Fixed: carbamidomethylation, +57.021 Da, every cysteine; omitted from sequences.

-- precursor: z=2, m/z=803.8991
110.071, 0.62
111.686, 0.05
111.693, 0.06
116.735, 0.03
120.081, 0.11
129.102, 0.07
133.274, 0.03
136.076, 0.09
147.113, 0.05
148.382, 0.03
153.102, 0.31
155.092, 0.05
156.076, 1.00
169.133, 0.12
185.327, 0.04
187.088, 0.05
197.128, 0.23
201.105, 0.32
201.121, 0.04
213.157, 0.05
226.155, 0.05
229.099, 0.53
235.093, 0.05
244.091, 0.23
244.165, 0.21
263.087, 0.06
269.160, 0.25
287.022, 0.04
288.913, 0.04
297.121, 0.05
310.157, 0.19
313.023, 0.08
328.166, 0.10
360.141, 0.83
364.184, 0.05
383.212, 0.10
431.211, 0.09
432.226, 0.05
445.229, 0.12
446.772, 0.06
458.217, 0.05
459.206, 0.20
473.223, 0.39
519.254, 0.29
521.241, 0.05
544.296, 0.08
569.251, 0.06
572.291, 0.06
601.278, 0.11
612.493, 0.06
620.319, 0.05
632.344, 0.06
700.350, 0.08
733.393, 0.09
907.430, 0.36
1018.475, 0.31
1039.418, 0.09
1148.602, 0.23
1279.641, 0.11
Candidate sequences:
#1 VPMMLQSSTISYLH - 0.99
Modifications: none; Elemental formula: C71H115N17O21S2; Calculated monoisotopic mass: 1605.7895 Da; Backbone bonds with an ion: 11 of 13; Organism: Homo sapiens; Measured neutral mass: 1605.784 Da
Identified fragments: 156.076 y1, 269.160 y2, 432.226 y3, 519.254 y4, 632.344 y5, 733.393 y6, 1148.602 y10, 1279.641 y11, 197.128 b2, 328.166 b3, 459.206 b4, 572.291 b5, 700.350 b6, 445.229 y8-H2O++, 1018.475 y9-NH3, 310.157 b3-H2O, 169.133 a2, 431.211 a4, 544.296 a5, 201.105 internal PM-CO, 201.121 internal IS, 229.099 internal PM, 235.093 internal MM-CO, 263.087 internal MM, 360.141 internal PMM, 364.184 internal ISY, 473.223 internal PMML, 601.278 internal PMMLQ, 110.071 imm(H), 136.076 imm(Y)

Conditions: The origin of the sample is Homo sapiens. Fragmentation: HCD.